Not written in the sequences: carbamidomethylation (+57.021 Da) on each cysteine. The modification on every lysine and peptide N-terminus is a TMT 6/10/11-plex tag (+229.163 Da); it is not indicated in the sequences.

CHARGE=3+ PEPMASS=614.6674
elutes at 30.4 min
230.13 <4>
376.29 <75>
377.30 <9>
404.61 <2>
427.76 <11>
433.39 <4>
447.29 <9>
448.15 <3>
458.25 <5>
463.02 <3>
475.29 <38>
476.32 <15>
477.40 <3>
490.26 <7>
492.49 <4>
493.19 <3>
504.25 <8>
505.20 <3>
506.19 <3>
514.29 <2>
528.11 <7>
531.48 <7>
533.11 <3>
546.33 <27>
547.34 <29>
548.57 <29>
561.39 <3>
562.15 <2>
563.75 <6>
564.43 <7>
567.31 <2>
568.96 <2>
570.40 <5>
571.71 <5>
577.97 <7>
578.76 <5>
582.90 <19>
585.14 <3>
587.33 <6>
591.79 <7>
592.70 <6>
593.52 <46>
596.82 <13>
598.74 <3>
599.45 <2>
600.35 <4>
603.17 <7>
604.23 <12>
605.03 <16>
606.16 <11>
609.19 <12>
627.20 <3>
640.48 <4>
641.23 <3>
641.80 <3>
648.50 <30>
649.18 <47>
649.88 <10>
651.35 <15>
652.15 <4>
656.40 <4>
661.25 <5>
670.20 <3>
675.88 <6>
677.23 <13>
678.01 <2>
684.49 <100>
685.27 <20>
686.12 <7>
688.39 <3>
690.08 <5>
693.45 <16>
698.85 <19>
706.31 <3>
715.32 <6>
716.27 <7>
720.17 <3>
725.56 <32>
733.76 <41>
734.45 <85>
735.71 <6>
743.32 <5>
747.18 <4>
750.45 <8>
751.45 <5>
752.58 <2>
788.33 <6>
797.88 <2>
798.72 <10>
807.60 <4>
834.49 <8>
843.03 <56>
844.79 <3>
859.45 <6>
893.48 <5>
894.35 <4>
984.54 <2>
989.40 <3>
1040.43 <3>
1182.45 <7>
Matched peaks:
376.29 → y1
475.29 → y2
546.33 → y3
688.39 → y5
677.23 → b4
893.48 → b6
447.29 → b6++
1040.43 → b7
649.18 → b10++
684.49 → b11++
604.23 → b9-H2O++
750.45 → a5
733.76 → b12++ or y12++
476.32 → y2 isotope
894.35 → b6 isotope
ID: FQDGTDFNAAAVK
Confidence in the match: confident
Mods: only the fixed ones
Chemical formula: C77[13C]8H130N18[15N]2O25
Mass error: +4.3 ppm
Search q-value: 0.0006
Protein: Glutathione-binding protein GsiB (gsiB, Q8X6V9)
Measured neutral mass: 1840.980 Da
Residues whose order the peaks leave open: F1-G4, T5-D6

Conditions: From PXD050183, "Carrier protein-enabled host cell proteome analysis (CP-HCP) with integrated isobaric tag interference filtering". Organism: Escherichia coli. Conditions of this sample: strain: DH5-alpha; material: cell lysate digest; medium: LB broth. Peptides were generated by digestion with trypsin. Instrument: Orbitrap Fusion, CID. Expect fragment mass errors of up to 0.5 m/z.